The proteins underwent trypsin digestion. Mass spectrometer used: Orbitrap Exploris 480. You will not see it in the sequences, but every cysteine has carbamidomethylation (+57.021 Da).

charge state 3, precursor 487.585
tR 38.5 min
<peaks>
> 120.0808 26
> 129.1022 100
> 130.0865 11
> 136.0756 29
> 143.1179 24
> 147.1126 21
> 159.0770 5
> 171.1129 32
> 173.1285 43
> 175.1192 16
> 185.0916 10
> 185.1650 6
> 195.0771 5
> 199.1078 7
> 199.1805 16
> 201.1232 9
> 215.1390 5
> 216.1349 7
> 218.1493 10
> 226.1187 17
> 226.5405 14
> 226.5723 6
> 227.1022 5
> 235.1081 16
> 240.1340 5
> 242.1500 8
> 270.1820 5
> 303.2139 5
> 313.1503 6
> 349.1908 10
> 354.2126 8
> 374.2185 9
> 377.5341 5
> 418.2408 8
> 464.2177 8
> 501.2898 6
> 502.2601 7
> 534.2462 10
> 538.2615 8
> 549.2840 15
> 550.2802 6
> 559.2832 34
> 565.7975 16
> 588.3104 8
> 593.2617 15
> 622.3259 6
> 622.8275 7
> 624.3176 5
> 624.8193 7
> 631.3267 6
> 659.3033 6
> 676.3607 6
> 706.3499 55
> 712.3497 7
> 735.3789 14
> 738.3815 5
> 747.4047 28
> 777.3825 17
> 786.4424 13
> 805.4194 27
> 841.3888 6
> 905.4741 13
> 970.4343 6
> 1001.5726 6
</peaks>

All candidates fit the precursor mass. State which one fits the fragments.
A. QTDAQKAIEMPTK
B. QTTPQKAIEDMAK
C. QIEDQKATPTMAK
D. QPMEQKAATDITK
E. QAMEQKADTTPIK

Option: B; peptide: QTTPQKAIEDMAK. Looking at matched b and y ions, we get 1 for A, 9 for B, 4 for C, 2 for D and 5 for E.

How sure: high, 99%
Annotation:
147.1126 y(1)
218.1493 y(2)
349.1908 y(3)
464.2177 y(4)
593.2617 y(5)
706.3499 y(6)
777.3825 y(7)
905.4741 y(8)
565.7975 y(10)^2
377.5341 y(10)^3
129.1022 y(1)-18
130.0865 y(1)-17
201.1232 y(2)-17
313.1503 b(3)-18
538.2615 b(5)-18
738.3815 b(7)-17
354.2126 int PQK
Further peaks fit a co-eluting peptide: DFKPEEYMDRK (3+), giving y(2) 303.2139, y(3) 418.2408, y(4) 549.2840, y(5) 712.3497, y(6) 841.3888, y(7) 970.4343